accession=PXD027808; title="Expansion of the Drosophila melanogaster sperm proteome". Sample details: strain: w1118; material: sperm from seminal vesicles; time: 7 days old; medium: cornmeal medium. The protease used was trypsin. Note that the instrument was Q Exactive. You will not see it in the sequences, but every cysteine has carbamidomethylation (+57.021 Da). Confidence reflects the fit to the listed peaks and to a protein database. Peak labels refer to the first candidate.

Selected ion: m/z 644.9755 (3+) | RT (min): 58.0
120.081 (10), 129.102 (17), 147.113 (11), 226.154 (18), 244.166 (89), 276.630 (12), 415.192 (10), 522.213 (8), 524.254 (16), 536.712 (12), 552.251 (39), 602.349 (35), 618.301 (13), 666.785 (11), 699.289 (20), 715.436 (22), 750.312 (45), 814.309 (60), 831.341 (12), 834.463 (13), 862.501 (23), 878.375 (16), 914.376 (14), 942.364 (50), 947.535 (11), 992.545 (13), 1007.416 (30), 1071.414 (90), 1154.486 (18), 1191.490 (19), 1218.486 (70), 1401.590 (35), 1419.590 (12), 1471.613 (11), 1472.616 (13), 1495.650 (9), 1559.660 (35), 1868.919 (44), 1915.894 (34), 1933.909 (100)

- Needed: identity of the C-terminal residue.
  Residue: lysine (K).

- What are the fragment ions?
  imm. F at 120.081 | y1-H2O at 129.102 | y1 at 147.113 | y2-H2O at 226.154 | y2 at 244.166 | b4++ at 276.630 | b3 at 415.192 | a4 at 524.254 | b4 at 552.251 | y6 at 602.349 | b5 at 699.289 | y7 at 715.436 | b6-CH4SO at 750.312 | b6 at 814.309 | y8 at 862.501 | b7-CH4SO at 878.375 | a7 at 914.376 | b7 at 942.364 | b8-CH4SO at 1007.416 | b8 at 1071.414 | b9-CH4SO at 1154.486 | b9 at 1218.486 | b12-H2O at 1471.613 | b12-NH3 at 1472.616 | b13-NH3 at 1559.660

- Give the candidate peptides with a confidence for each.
  REEHM[Oxidation]DQEFISASLPK (high, 99%)

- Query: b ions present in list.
  b3, b4, b5, b6, b7, b8 and b9.

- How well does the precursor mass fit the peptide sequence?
  theoretical_mz=644.9755; error=0.0 ppm.

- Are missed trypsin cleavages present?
  Yes: after R1 (1 in all).

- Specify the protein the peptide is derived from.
  MIP05510p (CG12973, Q9VP43), residues 251 to 266.